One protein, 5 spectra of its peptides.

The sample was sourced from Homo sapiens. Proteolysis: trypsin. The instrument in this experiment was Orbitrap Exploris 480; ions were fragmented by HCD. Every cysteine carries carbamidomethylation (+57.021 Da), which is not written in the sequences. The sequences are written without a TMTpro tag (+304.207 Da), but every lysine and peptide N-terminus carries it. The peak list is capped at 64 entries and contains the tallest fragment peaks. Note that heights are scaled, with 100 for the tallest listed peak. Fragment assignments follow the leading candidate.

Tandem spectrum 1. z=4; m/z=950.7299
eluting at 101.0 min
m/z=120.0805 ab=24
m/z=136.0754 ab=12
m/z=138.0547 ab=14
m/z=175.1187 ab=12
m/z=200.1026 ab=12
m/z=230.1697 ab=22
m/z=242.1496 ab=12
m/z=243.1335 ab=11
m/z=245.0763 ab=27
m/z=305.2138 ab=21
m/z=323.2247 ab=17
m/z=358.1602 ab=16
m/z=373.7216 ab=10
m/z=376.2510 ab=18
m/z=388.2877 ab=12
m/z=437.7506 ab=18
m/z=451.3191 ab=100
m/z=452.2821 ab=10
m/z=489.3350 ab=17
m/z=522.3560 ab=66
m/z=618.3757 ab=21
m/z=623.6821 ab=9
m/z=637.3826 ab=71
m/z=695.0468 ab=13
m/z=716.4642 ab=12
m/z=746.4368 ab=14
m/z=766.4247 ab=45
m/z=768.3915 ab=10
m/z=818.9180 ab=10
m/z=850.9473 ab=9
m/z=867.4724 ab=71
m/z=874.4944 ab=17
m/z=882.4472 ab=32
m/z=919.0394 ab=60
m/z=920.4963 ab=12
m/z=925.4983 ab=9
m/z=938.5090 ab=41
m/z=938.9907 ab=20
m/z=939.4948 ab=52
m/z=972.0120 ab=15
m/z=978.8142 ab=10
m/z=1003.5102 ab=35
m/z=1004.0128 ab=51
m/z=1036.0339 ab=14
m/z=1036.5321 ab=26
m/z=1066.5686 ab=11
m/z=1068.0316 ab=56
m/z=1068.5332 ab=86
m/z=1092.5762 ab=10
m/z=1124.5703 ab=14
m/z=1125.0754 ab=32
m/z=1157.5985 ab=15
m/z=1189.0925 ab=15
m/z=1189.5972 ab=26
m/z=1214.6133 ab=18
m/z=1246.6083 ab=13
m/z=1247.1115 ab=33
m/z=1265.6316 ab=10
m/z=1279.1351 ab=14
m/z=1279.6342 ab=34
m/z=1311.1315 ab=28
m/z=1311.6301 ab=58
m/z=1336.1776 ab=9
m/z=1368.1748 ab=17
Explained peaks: internal-QA = 200.1026 | internal-QL = 242.1496 | internal-LE = 243.1335 | internal-ED = 245.0763 | whole tag = 305.2138 | internal-VEE = 358.1602 | b1 = 376.2510 | y1 = 451.3191 | b2 = 489.3350 | y2 = 522.3560 | b3 = 618.3757 | y3 = 637.3826 | b4 = 746.4368 | y4 = 766.4247 | y5 = 867.4724 | b5 = 874.4944 | b12^2 = 882.4472 | y6-18 = 920.4963 | y6 = 938.5090 | b13^2 = 938.9907 | b14^2 = 1003.5102 | b14^2 isotope = 1004.0128 | y7 = 1066.5686 | b15^2 = 1068.0316 | b15^2 isotope = 1068.5332 | b16^2 = 1124.5703 | b16^2 isotope = 1125.0754 | b17^2 = 1189.0925 | b17^2 isotope = 1189.5972 | b8-17 = 1214.6133 | b18^2 = 1246.6083 | b18^2 isotope = 1247.1115 | b19^2 = 1311.1315 | b19^2 isotope = 1311.6301
Proposed peptide: ALEQQVEEM[+15.9949]RTQLEELEDELQATEDAK 99%

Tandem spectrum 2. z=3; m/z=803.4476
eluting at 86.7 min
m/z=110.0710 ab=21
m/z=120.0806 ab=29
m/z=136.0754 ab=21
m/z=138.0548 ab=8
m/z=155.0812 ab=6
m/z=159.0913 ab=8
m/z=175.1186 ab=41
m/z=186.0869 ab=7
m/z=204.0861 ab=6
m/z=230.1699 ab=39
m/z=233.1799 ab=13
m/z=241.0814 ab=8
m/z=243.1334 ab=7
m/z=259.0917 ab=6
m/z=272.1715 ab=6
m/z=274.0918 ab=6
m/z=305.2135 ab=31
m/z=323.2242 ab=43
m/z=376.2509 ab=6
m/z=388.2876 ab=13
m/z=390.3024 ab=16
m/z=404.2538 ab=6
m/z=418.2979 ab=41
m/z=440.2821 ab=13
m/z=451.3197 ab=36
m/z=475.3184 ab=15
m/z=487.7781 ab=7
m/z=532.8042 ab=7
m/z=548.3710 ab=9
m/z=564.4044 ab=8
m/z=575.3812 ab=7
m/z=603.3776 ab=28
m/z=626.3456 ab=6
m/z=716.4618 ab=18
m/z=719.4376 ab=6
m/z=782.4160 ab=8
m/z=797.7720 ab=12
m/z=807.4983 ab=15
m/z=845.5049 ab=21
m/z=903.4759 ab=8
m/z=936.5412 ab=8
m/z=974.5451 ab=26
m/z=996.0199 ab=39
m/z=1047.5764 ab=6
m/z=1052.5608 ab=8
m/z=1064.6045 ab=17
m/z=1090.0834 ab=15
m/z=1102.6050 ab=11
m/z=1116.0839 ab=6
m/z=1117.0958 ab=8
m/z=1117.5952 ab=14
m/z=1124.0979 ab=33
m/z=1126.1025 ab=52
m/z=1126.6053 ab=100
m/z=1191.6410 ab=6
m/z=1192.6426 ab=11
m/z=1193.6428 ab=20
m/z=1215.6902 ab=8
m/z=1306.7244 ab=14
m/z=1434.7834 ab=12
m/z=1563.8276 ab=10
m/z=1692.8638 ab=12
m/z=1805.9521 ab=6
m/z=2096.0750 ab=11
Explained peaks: y1 = 175.1186 | internal-GQ = 186.0869 | internal-EE-18 = 241.0814 | internal-LE = 243.1334 | internal-EE = 259.0917 | whole tag = 305.2135 | a1 = 390.3024 | y4^2 = 404.2538 | b1 = 418.2979 | b2 = 475.3184 | y6^2 = 532.8042 | a3 = 575.3812 | b3 = 603.3776 | b4 = 716.4618 | y3-17 = 719.4376 | y10^2 = 782.4160 | precursor-17^3 = 797.7720 | y4 = 807.4983 | b5 = 845.5049 | y12^2 = 903.4759 | y5 = 936.5412 | b6 = 974.5451 | y14^2 = 996.0199 | y6-17 = 1047.5764 | y6 = 1064.6045 | b7 = 1102.6050 | y7 = 1193.6428 | b8 = 1215.6902 | y8 = 1306.7244 | y9 = 1434.7834 | y10 = 1563.8276 | y11 = 1692.8638 | y12 = 1805.9521
Proposed peptide: IGQLEEQLEQEAKER 99%

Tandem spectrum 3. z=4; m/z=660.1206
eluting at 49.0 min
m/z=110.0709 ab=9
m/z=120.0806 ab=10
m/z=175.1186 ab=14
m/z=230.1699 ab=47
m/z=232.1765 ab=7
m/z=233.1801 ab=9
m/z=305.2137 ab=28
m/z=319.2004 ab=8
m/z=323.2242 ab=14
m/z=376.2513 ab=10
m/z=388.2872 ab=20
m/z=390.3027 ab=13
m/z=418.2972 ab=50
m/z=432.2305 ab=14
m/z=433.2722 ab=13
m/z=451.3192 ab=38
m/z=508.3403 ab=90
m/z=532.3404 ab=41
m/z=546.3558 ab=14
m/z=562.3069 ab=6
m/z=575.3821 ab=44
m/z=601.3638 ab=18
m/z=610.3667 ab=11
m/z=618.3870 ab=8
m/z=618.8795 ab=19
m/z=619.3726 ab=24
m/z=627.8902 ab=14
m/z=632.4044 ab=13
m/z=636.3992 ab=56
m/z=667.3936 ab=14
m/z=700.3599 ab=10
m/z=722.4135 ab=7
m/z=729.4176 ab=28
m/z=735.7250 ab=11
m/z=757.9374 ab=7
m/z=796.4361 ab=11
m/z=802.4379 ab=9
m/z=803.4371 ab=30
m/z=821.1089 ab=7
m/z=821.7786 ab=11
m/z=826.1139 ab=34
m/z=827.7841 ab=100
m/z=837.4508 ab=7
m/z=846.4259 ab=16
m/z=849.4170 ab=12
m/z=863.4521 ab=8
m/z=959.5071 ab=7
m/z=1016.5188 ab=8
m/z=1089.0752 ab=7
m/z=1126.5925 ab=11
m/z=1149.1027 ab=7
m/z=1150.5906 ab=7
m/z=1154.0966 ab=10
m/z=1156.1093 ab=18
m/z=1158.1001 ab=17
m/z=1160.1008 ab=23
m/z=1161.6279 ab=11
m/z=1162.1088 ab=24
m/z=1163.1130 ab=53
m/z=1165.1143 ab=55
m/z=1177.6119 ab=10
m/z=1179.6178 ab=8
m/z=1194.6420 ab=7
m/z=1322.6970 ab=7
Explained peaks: immonium F = 120.0806 | whole tag = 305.2137 | b1 = 376.2513 | b5^2 = 432.2305 | y1 = 451.3192 | b7^2 = 562.3069 | y3 = 667.3936 | y7^2 = 722.4135 | y8^2 = 757.9374 | y4 = 796.4361 | b5-17 = 846.4259 | b5 = 863.4521 | b6-17 = 959.5071 | b8-17 = 1177.6119 | b8 = 1194.6420 | b9 = 1322.6970
Proposed peptide: ASRDEIFAQSKESEK 99%

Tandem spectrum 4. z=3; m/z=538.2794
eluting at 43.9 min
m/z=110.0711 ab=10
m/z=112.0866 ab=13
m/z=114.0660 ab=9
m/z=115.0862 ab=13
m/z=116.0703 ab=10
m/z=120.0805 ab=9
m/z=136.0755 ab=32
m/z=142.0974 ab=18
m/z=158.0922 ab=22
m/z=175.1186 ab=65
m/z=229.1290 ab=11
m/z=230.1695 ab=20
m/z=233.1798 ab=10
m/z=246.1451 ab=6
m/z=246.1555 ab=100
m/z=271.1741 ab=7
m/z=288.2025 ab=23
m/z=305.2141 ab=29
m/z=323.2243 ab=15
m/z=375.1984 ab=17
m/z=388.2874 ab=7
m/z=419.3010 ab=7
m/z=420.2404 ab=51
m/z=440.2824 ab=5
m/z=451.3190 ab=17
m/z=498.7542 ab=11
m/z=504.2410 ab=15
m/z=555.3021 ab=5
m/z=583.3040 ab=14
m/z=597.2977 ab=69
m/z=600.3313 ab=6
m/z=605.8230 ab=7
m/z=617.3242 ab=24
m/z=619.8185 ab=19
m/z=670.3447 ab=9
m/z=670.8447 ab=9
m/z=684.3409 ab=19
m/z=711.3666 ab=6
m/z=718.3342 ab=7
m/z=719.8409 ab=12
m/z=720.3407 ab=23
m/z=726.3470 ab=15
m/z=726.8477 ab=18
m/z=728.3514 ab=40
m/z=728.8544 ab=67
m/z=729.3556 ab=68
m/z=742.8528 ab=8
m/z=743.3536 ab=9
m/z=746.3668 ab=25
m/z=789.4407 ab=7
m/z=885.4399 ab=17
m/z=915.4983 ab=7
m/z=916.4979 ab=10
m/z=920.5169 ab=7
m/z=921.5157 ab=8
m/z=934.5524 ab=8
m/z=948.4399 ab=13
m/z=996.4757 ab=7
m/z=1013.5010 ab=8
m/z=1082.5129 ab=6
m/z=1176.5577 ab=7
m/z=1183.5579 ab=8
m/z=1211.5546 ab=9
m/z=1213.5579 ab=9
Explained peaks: immonium R-17 = 112.0866 | immonium Y = 136.0755 | y1-17 = 158.0922 | y1 = 175.1186 | y2-17 = 229.1290 | y2 = 246.1555 | whole tag = 305.2141 | y3 = 375.1984 | b1 = 420.2404 | b5^2 = 498.7542 | y4 = 504.2410 | b6^2 = 555.3021 | b2 = 583.3040 | y9^2 = 597.2977 | y5 = 617.3242 | b7^2 = 619.8185 | b8^2 = 684.3409 | b3 = 711.3666 | y6-18 = 728.3514 | y6 = 746.3668 | y7-17 = 885.4399 | y8-17 = 1013.5010 | y9-17 = 1176.5577
Proposed peptide: DYQRELEEAR 99%

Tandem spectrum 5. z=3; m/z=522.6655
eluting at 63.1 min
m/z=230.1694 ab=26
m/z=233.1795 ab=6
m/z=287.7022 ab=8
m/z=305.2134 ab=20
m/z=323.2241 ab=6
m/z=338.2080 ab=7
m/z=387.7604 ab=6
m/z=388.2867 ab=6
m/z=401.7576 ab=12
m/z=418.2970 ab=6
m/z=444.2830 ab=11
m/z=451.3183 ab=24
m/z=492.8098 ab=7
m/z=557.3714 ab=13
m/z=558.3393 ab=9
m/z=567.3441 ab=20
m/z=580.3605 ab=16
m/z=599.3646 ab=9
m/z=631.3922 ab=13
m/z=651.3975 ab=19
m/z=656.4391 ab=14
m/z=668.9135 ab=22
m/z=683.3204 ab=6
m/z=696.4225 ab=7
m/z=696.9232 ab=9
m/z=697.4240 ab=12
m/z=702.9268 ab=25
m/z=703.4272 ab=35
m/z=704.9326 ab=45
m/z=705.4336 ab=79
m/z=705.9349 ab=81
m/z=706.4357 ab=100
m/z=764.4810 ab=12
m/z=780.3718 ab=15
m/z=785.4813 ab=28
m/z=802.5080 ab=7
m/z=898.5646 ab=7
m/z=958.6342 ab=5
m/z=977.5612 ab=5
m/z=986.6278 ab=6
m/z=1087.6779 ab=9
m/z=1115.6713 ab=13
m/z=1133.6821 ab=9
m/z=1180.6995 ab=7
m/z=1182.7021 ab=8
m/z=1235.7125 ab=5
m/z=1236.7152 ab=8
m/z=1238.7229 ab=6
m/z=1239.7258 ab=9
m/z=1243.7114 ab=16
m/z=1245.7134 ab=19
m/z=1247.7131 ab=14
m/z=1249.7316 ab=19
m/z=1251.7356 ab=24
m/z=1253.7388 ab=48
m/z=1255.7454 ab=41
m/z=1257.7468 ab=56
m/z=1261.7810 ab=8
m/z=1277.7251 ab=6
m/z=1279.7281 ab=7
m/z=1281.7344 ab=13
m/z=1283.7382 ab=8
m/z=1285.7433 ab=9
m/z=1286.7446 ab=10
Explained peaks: b2^2 = 287.7022 | whole tag = 305.2134 | b4^2 = 401.7576 | b1 = 418.2970 | y1 = 451.3183 | b2-17 = 557.3714 | b7^2 = 558.3393 | y2 = 580.3605 | y3 = 651.3975 | b3-17 = 656.4391 | y4 = 764.4810 | b4-17 = 785.4813 | b4 = 802.5080 | b5-17 = 898.5646 | a6 = 958.6342 | b6 = 986.6278 | a7 = 1087.6779 | b7 = 1115.6713
Proposed peptide: LRVELAEK 99%

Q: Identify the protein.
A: Myosin-10 (MYH10, P35580).